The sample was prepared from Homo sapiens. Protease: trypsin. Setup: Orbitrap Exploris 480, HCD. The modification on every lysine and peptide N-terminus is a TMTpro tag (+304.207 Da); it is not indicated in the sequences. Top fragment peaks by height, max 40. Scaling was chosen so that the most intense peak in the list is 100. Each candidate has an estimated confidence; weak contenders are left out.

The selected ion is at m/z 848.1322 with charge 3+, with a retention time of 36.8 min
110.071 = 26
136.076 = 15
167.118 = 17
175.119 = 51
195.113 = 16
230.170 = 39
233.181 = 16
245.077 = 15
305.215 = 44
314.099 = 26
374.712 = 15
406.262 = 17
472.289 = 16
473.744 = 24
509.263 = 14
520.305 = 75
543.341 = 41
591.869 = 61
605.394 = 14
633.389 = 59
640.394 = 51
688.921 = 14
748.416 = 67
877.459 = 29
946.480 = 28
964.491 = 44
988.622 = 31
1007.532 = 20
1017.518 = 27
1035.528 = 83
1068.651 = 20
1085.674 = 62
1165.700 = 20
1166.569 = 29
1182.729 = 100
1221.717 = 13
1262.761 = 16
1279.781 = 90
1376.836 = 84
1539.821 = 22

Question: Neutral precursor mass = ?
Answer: 2541.375 Da, i.e. (m/z − 1.00728) × 3.

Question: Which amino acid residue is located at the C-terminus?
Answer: R (arginine).

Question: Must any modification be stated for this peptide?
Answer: Negative.

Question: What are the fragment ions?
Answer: 175.119 -> y1 +R | 988.622 -> y6 | 1085.674 -> y7 +P | 543.341 -> y7++ | 1182.729 -> y8 +P | 591.869 -> y8++ | 1279.781 -> y9 +P | 640.394 -> y9++ | 1376.836 -> y10 +P | 688.921 -> y10++ | 406.262 -> b1 +T | 520.305 -> b2 +N | 633.389 -> b3 +I | 748.416 -> b4 +D | 877.459 -> b5 +E | 964.491 -> b6 +S | 1035.528 -> b7 +A | 1166.569 -> b8 +M | 1068.651 -> y7-NH3 | 1165.700 -> y8-NH3 | 1262.761 -> y9-NH3 | 946.480 -> b6-H2O | 1017.518 -> b7-H2O | 605.394 -> a3 | 1007.532 -> a7 | 167.118 -> int(PP-CO) | 195.113 -> int(PP) | 245.077 -> int(DE) | 305.215 -> intact tag

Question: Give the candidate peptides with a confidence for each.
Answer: TNIDESAMPPPPPQGVKR 99%

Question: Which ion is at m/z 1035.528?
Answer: m/z 1035.528 is b7: the first 7 residues (TNIDESA), charge 1+.